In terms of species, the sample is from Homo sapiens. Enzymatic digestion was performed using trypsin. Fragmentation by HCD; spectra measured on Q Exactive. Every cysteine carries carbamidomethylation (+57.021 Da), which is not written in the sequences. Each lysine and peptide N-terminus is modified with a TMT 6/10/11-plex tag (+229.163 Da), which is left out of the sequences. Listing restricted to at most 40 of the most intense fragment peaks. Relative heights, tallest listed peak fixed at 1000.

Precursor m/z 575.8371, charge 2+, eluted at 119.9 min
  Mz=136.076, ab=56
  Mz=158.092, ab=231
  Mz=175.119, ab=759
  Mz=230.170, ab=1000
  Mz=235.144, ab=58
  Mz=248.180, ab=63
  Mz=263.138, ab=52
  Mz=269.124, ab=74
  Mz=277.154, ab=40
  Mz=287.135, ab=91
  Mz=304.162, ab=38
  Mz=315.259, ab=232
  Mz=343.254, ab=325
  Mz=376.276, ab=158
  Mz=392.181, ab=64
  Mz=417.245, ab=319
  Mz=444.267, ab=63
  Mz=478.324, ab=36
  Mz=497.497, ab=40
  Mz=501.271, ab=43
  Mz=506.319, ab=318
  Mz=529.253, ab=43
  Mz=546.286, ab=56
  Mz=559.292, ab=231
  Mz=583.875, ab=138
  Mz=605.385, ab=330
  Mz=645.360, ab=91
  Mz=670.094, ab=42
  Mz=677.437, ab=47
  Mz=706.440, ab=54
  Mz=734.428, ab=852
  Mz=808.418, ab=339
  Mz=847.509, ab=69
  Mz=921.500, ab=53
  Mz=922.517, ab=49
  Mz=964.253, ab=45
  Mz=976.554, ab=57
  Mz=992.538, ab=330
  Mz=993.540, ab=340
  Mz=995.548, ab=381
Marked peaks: 175.119 -> y1 +R; 304.162 -> y2 +E; 417.245 -> y3 +I; 546.286 -> y4 +E; 645.360 -> y5 +V; 808.418 -> y6 +Y; 343.254 -> b1 +I; 506.319 -> b2 +Y; 605.385 -> b3 +V; 734.428 -> b4 +E; 847.509 -> b5 +I; 976.554 -> b6 +E; 158.092 -> y1-NH3; 287.135 -> y2-NH3; 315.259 -> a1; 478.324 -> a2; 235.144 -> int(YV-CO); 263.138 -> int(YV); 392.181 -> int(YVE); 136.076 -> immonium Y; 230.170 -> intact tag
Shortlist: {"IYVEIER": 0.99}
Chemical formula: C50[13C]4H88N11[15N]O15; Mass error: -0.0 ppm